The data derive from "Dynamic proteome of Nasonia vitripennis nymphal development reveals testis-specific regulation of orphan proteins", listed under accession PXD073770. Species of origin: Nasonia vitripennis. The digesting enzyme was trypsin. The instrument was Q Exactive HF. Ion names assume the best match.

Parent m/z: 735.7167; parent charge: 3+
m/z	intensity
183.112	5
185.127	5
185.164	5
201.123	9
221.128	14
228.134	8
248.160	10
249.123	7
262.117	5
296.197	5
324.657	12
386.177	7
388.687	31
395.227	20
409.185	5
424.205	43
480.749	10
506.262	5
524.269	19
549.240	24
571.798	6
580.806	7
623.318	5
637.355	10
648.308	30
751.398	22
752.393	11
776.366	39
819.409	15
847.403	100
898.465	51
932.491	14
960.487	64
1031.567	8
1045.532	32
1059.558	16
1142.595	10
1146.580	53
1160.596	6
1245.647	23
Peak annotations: 183.11 internal VT-H2O; 185.13 internal AL; 201.12 internal VT; 221.13 internal TF-CO; 228.13 internal VQ; 248.16 y(2)+; 249.12 internal TF; 262.12 internal FN; 324.66 b(5)++; 386.18 b(3)+; 388.69 b(6)++; 395.23 y(3)+; 409.19 internal FFN; 424.21 b(7)++; 480.75 b(8)++; 506.26 y(4)-H2O+; 524.27 y(4)+; 549.24 b(4)+; 571.80 b(10)-H2O++; 580.81 b(10)++; 637.36 y(5)+; 648.31 b(5)+; 751.40 y(6)+; 776.37 b(6)+; 819.41 a(7)+; 847.40 b(7)+; 898.47 y(7)+; 932.49 a(8)+; 960.49 b(8)+; 1031.57 a(9)+; 1045.53 y(8)+; 1059.56 b(9)+; 1142.60 b(10)-H2O+; 1146.58 y(9)+; 1160.60 b(10)+; 1245.65 y(10)+
Sequences that fit:
  RNDYVQALVTFFNIEFTK (99%)
PTMs: none
Chemical formula: C103H153N25O29
Precursor error: +0.8 ppm
Matched intensity: 97%
Cleavages seen: 14 of 17
Precursor neutral mass: 2204.128 Da